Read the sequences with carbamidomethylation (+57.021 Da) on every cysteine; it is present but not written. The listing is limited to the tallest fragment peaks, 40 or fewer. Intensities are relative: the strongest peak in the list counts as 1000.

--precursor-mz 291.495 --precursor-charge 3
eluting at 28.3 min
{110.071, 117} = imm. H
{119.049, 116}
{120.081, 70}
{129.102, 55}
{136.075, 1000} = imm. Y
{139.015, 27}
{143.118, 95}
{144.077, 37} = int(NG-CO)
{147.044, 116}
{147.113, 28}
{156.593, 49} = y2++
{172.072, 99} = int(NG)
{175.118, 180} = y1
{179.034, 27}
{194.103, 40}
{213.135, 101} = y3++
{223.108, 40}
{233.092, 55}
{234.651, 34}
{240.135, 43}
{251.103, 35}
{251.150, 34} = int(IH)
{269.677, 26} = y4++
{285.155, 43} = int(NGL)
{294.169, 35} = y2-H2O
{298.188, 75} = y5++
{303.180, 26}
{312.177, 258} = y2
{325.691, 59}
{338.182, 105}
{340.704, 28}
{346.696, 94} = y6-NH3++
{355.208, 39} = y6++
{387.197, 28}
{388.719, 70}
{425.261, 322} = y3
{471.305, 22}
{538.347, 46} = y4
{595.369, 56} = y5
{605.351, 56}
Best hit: YNGLIHR (prob. 0.99)
Formula: C39H61N13O10
Backbone bonds with an ion: 6 of 6
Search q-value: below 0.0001
Precursor neutral mass: 871.463 Da

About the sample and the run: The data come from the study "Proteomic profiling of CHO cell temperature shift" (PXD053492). The sample originates from Cricetulus griseus. Recorded for this sample: strain: CHO-K1 (monoclonal antibody producing); material: cells; medium: SFM-II; treatment: 37 °C (no shift). The proteins had been digested by trypsin. The peptide ions were fragmented by HCD; the mass spectrometer was Orbitrap Eclipse.